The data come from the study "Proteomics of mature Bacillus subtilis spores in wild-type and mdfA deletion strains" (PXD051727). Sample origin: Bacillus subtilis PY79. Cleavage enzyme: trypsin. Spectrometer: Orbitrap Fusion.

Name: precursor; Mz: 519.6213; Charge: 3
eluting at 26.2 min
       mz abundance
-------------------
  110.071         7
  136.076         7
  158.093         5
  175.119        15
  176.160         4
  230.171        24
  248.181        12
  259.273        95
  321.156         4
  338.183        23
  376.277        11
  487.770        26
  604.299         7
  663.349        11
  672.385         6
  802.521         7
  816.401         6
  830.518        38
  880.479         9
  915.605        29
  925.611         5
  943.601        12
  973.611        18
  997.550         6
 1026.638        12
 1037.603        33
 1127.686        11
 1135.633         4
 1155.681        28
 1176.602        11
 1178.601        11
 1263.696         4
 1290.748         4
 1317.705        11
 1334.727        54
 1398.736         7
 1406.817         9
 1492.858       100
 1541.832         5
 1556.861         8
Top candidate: (+229.16)-QK(+229.16)DIM(+15.99)EYR
How sure: 99%
Calculated monoisotopic mass: 1555.8434 Da; Mass error: -0.9 ppm; Bond coverage: 4 of 7; Protein's organism: Bacillus subtilis; Measured neutral mass: 1555.842 Da; Residues whose order the peaks leave open: Q1-D3, M5-E6
Annotation:
830.52: b3
915.61: a4
1155.68: b6-CH4SO
230.17: whole tag
338.18: y2
175.12: y1
943.60: b4
1026.64: b5-CH4SO
663.35: y5-CH4SO
136.08: imm. Y
802.52: a3
158.09: y1-NH3
1135.63: y7-CH4SO
321.16: y2-NH3